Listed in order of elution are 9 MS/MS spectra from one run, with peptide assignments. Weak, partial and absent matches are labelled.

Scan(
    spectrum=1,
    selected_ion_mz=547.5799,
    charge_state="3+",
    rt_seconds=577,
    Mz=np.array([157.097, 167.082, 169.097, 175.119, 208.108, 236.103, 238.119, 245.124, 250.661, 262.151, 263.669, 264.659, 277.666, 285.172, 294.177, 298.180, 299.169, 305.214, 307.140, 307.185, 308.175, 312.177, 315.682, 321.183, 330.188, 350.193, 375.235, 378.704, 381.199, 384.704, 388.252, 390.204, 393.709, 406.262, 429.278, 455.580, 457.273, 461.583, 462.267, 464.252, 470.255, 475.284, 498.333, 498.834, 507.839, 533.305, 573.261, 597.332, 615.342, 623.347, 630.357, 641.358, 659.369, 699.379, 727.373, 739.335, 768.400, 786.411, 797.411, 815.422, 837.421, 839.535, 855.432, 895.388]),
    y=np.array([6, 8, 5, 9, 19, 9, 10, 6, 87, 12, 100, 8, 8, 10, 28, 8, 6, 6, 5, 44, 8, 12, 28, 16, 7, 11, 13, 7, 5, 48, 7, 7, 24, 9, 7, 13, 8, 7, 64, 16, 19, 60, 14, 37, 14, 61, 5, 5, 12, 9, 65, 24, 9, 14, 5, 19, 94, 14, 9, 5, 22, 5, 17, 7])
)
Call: [TMTpro]-TS[Phospho]PSSS[Phospho]PASLSR 0.95
Cleavages seen: 8 of 11 | Organism: Mus musculus | Residues the ladder does not order: P3-S6
Annotation:
| m/z | ion |
|---|---|
| 175.12 | y1 |
| 262.15 | y2 |
| 375.24 | y3 |
| 462.27 | y4 |
| 533.31 | y5 |
| 630.36 | y6 |
| 315.68 | y6^2+ |
| 406.26 | b1 |
| 573.26 | b2 |
| 245.12 | y2-17 |
| 699.38 | y7-98 |
| 350.19 | y7-98^2+ |
| 786.41 | y8-98 |
| 393.71 | y8-98^2+ |
| 475.28 | b2-98 |
| 659.37 | b4-98 |
| 739.34 | b4-18 |
| 305.21 | tag ion |

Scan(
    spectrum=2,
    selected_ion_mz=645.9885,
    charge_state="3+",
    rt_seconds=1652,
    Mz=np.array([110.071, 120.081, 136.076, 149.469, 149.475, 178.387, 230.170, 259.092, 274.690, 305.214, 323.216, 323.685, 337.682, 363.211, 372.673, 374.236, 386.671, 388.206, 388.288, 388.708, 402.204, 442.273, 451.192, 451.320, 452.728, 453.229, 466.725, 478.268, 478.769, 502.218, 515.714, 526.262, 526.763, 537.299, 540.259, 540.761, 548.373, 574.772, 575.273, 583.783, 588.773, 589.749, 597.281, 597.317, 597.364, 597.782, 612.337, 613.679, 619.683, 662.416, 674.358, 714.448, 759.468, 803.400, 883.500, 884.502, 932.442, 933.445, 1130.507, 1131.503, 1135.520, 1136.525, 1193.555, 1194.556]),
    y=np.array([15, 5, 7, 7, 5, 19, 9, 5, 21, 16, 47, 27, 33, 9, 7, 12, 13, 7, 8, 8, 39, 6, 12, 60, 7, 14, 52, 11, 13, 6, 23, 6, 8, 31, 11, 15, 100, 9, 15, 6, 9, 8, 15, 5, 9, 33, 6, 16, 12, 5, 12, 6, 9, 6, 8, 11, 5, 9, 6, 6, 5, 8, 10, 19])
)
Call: [TMTpro]-S[Phospho]YHEEFNPPK[TMTpro] 0.99
Cleavages seen: 7 of 9 | Organism: Mus musculus | Residues the ladder does not order: S1-H3
Annotation:
| m/z | ion |
|---|---|
| 451.32 | y1 |
| 548.37 | y2 |
| 274.69 | y2^2+ |
| 323.22 | y3^2+ |
| 759.47 | y4 |
| 386.67 | b3^2+ |
| 451.19 | b4^2+ |
| 515.71 | b5^2+ |
| 537.30 | b2-98 |
| 674.36 | b3-98 |
| 337.68 | b3-98^2+ |
| 803.40 | b4-98 |
| 402.20 | b4-98^2+ |
| 932.44 | b5-98 |
| 466.73 | b5-98^2+ |
| 540.26 | b6-98^2+ |
| 1193.56 | b7-98 |
| 597.28 | b7-98^2+ |
| 259.09 | internal EE |
| 110.07 | Imm-H |
| 120.08 | Imm-F |
| 136.08 | Imm-Y |
| 305.21 | tag ion |

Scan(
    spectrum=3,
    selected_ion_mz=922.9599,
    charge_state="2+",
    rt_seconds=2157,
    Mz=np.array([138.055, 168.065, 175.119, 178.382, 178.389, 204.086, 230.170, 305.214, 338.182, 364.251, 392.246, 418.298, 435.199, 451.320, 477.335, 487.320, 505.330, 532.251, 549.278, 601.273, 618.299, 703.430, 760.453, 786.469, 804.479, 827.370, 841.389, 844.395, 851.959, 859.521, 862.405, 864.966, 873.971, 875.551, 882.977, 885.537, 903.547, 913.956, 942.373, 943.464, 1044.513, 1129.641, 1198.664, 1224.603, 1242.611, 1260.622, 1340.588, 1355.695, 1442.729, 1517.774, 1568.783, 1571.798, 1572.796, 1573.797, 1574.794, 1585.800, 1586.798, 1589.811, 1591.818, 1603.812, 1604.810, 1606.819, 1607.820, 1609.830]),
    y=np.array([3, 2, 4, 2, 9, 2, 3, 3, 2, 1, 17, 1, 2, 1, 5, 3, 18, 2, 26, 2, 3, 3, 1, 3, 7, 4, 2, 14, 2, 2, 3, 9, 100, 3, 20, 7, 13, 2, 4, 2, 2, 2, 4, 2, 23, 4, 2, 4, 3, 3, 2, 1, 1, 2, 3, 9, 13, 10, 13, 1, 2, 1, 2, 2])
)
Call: [TMTpro]-SLPTTVPES[Phospho]PNYR 0.99
Cleavages seen: 9 of 12 | Organism: Mus musculus | Residues the ladder does not order: P3-T4, P7-E8, P10-N11
Annotation:
| m/z | ion |
|---|---|
| 175.12 | y1 |
| 338.18 | y2 |
| 549.28 | y4 |
| 942.37 | y7 |
| 1340.59 | y11 |
| 392.25 | b1 |
| 505.33 | b2 |
| 703.43 | b4 |
| 804.48 | b5 |
| 903.55 | b6 |
| 1129.64 | b8 |
| 435.20 | y3-17 |
| 532.25 | y4-17 |
| 618.30 | y5-98 |
| 844.40 | y7-98 |
| 943.46 | y8-98 |
| 1044.51 | y9-98 |
| 1242.61 | y11-98 |
| 1355.70 | y12-98 |
| 487.32 | b2-18 |
| 786.47 | b5-18 |
| 885.54 | b6-18 |
| 1198.66 | b9-98 |
| 364.25 | a1 |
| 477.34 | a2 |
| 875.55 | a6 |
| 873.97 | precursor-98^2+ |
| 913.96 | precursor-18^2+ |
| 305.21 | tag ion |

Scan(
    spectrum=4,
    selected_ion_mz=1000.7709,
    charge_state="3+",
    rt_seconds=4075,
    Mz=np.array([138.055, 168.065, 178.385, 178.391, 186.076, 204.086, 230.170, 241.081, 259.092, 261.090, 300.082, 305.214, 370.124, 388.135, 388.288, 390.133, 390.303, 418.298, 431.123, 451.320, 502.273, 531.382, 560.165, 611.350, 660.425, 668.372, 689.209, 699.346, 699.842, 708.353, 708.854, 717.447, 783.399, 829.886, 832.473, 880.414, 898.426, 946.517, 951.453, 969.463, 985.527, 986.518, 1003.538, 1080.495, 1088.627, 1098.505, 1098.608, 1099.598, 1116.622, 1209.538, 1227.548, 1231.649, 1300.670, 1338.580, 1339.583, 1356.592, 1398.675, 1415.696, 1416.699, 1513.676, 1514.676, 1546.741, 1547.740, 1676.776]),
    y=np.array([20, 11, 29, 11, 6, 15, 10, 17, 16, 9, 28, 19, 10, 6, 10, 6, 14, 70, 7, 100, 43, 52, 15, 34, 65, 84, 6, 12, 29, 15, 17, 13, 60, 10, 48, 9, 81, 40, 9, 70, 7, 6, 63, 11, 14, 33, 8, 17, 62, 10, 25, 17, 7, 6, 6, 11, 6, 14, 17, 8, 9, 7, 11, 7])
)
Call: [TMTpro]-ILEGDNGLDS[Phospho]DMEEEADDGC[Carbamidomethyl]K[TMTpro] 0.99
Cleavages seen: 19 of 20 | Organism: Mus musculus | Residues the ladder does not order: S10-D11
Annotation:
| m/z | ion |
|---|---|
| 451.32 | y1 |
| 611.35 | y2 |
| 668.37 | y3 |
| 783.40 | y4 |
| 898.43 | y5 |
| 969.46 | y6 |
| 1098.51 | y7 |
| 1227.55 | y8 |
| 1356.59 | y9 |
| 418.30 | b1 |
| 531.38 | b2 |
| 660.43 | b3 |
| 717.45 | b4 |
| 832.47 | b5 |
| 946.52 | b6 |
| 1003.54 | b7 |
| 1116.62 | b8 |
| 1231.65 | b9 |
| 1513.68 | b11 |
| 880.41 | y5-18 |
| 951.45 | y6-18 |
| 1080.50 | y7-18 |
| 1209.54 | y8-18 |
| 1338.58 | y9-18 |
| 985.53 | b7-18 |
| 986.52 | b7-17 |
| 1098.61 | b8-18 |
| 1099.60 | b8-17 |
| 1300.67 | b10-98 |
| 1415.70 | b11-98 |
| 1546.74 | b12-98 |
| 390.30 | a1 |
| 1088.63 | a8 |
| 241.08 | internal EE-18 |
| 259.09 | internal EE |
| 261.09 | internal ME |
| 370.12 | internal EEE-18 |
| 388.14 | internal EEE |
| 390.13 | internal MEE |
| 305.21 | tag ion |
| 1339.58 | y9-18 isotope |
| 1416.70 | b11-98 isotope |
| 1514.68 | b11 isotope |
| 1547.74 | b12-98 isotope |

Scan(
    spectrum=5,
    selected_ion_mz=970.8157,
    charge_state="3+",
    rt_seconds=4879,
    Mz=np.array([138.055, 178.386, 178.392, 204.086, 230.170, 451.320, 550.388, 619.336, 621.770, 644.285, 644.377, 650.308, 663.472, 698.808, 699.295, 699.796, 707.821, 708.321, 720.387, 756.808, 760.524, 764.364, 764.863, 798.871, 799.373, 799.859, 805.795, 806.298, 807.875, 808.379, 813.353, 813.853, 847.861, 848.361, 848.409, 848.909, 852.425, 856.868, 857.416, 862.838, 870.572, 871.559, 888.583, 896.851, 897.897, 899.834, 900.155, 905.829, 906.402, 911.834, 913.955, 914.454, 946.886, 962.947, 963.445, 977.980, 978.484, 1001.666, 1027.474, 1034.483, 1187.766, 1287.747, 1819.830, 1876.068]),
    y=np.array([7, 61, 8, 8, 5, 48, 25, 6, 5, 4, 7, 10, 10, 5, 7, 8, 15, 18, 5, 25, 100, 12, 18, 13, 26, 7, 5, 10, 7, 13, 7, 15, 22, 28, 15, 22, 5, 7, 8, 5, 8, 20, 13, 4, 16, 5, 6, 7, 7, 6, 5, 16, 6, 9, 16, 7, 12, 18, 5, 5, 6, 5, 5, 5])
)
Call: [TMTpro]-STSS[Phospho]AMGGS[Phospho]HQDLSVIQPIVK[TMTpro] 0.30 / [TMTpro]-STS[Phospho]SAMGGS[Phospho]HQDLSVIQPIVK[TMTpro] 0.30 / [TMTpro]-S[Phospho]TSSAMGGS[Phospho]HQDLSVIQPIVK[TMTpro] 0.15 / [TMTpro]-ST[Phospho]SSAMGGS[Phospho]HQDLSVIQPIVK[TMTpro] 0.10
Organism: Mus musculus
Annotation, taking the likeliest candidate:
| m/z | ion |
|---|---|
| 451.32 | y1 |
| 550.39 | y2 |
| 663.47 | y3 |
| 760.52 | y4 |
| 888.58 | y5 |
| 1001.67 | y6 |
| 1187.77 | y8 |
| 805.80 | b12^2+ |
| 871.56 | y5-17 |
| 720.39 | b5-98 |
| 699.30 | b11-98^2+ |
| 756.81 | b12-98^2+ |
| 813.35 | b13-98^2+ |
| 856.87 | b14-98^2+ |
| 896.85 | b14-18^2+ |
| 906.40 | b15-98^2+ |
| 962.95 | b16-98^2+ |
| 699.80 | b11-98^2+ isotope |
| 963.45 | b16-98^2+ isotope |

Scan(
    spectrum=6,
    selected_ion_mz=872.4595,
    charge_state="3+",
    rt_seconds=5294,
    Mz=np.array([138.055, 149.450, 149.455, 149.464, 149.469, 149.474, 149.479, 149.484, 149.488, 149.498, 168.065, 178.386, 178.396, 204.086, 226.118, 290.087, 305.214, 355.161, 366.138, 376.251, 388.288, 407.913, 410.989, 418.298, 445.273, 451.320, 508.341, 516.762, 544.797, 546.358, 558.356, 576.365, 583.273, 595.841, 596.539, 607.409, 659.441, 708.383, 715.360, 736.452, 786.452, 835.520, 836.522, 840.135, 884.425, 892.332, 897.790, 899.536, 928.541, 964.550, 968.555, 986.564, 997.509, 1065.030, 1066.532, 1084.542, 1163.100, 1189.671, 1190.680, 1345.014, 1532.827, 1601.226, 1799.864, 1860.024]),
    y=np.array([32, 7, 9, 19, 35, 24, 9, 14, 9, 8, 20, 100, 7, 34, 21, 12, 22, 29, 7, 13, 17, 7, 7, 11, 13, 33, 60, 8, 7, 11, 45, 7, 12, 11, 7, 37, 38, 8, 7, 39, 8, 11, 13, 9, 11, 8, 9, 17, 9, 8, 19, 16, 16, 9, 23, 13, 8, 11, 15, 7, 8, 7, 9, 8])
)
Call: [TMTpro]-AS[Phospho]LPMLSPTGSPQEVEVGK[TMTpro] 0.99
Cleavages seen: 10 of 18 | Organism: Mus musculus | Residues the ladder does not order: S2-M5, P8-S11, P12-E14
Annotation:
| m/z | ion |
|---|---|
| 451.32 | y1 |
| 508.34 | y2 |
| 607.41 | y3 |
| 736.45 | y4 |
| 835.52 | y5 |
| 1189.67 | y8 |
| 376.25 | b1 |
| 884.43 | b5 |
| 997.51 | b6 |
| 1084.54 | b7 |
| 445.27 | b2-98 |
| 558.36 | b3-98 |
| 786.45 | b5-98 |
| 899.54 | b6-98 |
| 986.56 | b7-98 |
| 1066.53 | b7-18 |
| 355.16 | internal PQE |
| 583.27 | internal PQEVE |
| 305.21 | tag ion |
| 1190.68 | y8 isotope |

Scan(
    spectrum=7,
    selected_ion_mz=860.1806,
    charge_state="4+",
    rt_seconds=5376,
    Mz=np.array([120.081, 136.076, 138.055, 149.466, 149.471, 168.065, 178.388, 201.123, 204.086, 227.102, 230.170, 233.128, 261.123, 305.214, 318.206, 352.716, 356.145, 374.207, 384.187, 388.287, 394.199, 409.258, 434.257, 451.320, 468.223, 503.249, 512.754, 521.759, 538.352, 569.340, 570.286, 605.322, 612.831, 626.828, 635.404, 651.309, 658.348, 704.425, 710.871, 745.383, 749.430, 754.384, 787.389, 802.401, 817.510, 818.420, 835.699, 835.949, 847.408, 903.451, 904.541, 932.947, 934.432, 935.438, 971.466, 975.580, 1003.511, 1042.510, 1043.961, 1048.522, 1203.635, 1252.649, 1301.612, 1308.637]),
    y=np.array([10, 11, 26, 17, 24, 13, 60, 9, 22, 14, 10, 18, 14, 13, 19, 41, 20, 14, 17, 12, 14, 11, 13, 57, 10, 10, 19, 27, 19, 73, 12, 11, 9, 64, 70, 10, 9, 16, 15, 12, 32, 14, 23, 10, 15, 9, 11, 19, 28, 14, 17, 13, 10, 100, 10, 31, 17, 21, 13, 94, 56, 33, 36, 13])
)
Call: [TMTpro]-EGNNTDLPYLEENAATAASVASLS[Phospho]PSK[TMTpro] 0.99
Cleavages seen: 9 of 26 | Organism: Mus musculus | Residues the ladder does not order: G2-N3, N4-D6, P8-Y9, L10-L23
Annotation:
| m/z | ion |
|---|---|
| 451.32 | y1 |
| 538.35 | y2 |
| 635.40 | y3 |
| 318.21 | y3^2+ |
| 802.40 | y4 |
| 434.26 | b1 |
| 605.32 | b3 |
| 935.44 | b6 |
| 1048.52 | b7 |
| 1308.64 | b9 |
| 704.43 | y4-98 |
| 352.72 | y4-98^2+ |
| 817.51 | y5-98 |
| 409.26 | y5-98^2+ |
| 904.54 | y6-98 |
| 975.58 | y7-98 |
| 374.21 | internal LPY |
| 503.25 | internal PYLE |
| 136.08 | Imm-Y |
| 305.21 | tag ion |

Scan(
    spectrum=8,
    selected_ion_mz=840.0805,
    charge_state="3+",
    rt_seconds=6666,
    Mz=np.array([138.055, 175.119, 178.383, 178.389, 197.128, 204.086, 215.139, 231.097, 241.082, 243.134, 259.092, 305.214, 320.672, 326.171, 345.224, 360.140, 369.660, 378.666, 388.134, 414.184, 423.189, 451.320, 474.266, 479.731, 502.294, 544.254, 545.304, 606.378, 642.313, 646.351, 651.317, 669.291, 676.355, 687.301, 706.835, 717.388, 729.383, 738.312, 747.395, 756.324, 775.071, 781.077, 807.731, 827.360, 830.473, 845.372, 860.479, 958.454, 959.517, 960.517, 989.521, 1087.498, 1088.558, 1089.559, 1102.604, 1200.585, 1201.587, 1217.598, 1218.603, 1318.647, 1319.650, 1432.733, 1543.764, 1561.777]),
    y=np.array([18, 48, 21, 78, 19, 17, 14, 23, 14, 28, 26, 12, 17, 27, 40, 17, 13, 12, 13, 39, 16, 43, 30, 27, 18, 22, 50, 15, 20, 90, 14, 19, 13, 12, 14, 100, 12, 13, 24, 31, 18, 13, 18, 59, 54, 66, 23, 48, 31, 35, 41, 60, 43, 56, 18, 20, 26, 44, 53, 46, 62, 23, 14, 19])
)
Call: [TMTpro]-GS[Phospho]ASSALELTEEELATAEAVR 0.98
Cleavages seen: 15 of 20 | Organism: Mus musculus | Residues the ladder does not order: G1-S4, S5-A6, A19-V20
Annotation:
| m/z | ion |
|---|---|
| 175.12 | y1 |
| 345.22 | y3 |
| 474.27 | y4 |
| 545.30 | y5 |
| 646.35 | y6 |
| 717.39 | y7 |
| 830.47 | y8 |
| 959.52 | y9 |
| 1088.56 | y10 |
| 1217.60 | y11 |
| 1318.65 | y12 |
| 687.30 | b4 |
| 845.37 | b6 |
| 958.45 | b7 |
| 1087.50 | b8 |
| 1200.59 | b9 |
| 651.32 | y12-17^2+ |
| 502.29 | b3-98 |
| 669.29 | b4-18 |
| 676.36 | b5-98 |
| 756.32 | b5-18 |
| 747.40 | b6-98 |
| 827.36 | b6-18 |
| 860.48 | b7-98 |
| 989.52 | b8-98 |
| 1102.60 | b9-98 |
| 197.13 | internal LT-18 |
| 215.14 | internal LT |
| 231.10 | internal TE |
| 241.08 | internal EE-18 |
| 243.13 | internal LE |
| 259.09 | internal EE |
| 360.14 | internal TEE |
| 388.13 | internal EEE |
| 305.21 | tag ion |
| 960.52 | y9 isotope |
| 1089.56 | y10 isotope |
| 1201.59 | b9 isotope |
| 1218.60 | y11 isotope |
| 1319.65 | y12 isotope |

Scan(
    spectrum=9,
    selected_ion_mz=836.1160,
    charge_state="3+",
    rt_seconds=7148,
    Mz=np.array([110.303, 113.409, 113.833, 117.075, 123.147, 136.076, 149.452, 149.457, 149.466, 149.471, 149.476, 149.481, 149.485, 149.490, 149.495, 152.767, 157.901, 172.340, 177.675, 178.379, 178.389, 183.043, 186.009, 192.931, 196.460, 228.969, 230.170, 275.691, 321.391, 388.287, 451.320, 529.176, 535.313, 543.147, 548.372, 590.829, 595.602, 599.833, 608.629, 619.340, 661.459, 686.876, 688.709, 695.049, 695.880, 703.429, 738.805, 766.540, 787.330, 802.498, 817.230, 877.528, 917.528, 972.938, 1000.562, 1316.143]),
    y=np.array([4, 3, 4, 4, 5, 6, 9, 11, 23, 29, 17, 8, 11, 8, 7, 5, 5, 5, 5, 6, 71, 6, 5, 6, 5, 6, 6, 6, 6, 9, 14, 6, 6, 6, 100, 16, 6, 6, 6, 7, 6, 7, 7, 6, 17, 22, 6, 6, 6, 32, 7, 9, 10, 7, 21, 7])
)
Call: [TMTpro]-LDGLVDT[Phospho]PTGYIESLPK[TMTpro] 0.85 / [TMTpro]-LDGLVDTPT[Phospho]GYIESLPK[TMTpro] 0.10
Cleavages seen: 7 of 16 | Organism: Mus musculus | Residues the ladder does not order: L1-L4, T7-I12, E13-S14
Annotation, taking the likeliest candidate:
| m/z | ion |
|---|---|
| 451.32 | y1 |
| 548.37 | y2 |
| 661.46 | y3 |
| 877.53 | y5 |
| 703.43 | b4 |
| 802.50 | b5 |
| 917.53 | b6 |
| 1000.56 | b7-98 |
| 136.08 | Imm-Y |

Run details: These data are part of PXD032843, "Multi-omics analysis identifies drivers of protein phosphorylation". Origin (species): Mus musculus. Conditions of this sample: strain: Collaborative Cross strains (mixed in multiplex); material: kidney; treatment: fasted 6 hours; extract: Fe-NTA phosphopeptide enrichment; multiplexed samples: male and female mice of 58 Collaborative Cross strains plus pooled reference. Proteins were digested with trypsin. Fragmentation type: HCD.